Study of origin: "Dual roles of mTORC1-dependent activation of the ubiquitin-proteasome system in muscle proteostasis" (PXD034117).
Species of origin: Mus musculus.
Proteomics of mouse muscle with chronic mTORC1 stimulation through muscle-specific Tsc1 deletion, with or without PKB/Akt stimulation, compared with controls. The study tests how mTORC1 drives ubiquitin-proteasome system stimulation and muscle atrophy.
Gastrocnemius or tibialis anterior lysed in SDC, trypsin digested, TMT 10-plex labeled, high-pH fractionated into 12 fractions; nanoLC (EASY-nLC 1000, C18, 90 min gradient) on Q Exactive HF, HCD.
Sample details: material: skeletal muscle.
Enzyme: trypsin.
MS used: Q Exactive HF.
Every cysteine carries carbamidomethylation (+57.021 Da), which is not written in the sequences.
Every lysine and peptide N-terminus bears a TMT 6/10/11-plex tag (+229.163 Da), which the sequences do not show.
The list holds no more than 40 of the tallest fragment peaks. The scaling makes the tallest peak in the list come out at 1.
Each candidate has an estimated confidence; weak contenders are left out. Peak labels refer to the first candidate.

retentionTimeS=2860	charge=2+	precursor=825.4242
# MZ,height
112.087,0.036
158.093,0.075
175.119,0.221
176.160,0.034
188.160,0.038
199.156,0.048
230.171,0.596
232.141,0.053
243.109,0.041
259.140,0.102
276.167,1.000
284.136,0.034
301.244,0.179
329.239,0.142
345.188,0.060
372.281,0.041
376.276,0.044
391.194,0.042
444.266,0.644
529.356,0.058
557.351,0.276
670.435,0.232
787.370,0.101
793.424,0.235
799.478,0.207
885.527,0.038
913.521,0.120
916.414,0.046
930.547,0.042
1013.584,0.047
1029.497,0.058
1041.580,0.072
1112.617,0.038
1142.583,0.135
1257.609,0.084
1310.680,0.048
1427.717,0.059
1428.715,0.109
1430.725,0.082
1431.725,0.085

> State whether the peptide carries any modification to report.
Yes. Modification(s): oxidation on M9.

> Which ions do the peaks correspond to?
175.12,y(1)
276.17,y(2)
391.19,y(3)
329.24,b(1)
444.27,b(2)
557.35,b(3)
670.44,b(4)
799.48,b(5)
913.52,b(6)
1041.58,b(7)
1112.62,b(8)
158.09,y(1)-NH3
259.14,y(2)-NH3
787.37,y(7)-CH4SO
916.41,y(8)-CH4SO
1029.50,y(9)-CH4SO
1142.58,y(10)-CH4SO
1257.61,y(11)-CH4SO
1310.68,b(10)-CH4SO
301.24,a(1)
529.36,a(3)
885.53,a(6)
1013.58,a(7)
793.42,precursor-CH4SO++
243.11,int. NQ
112.09,immonium R-NH3
230.17,cleaved tag

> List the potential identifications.
VDILENQAM(+15.99)DTR
Confidence: very strong
Lower-ranked matches: none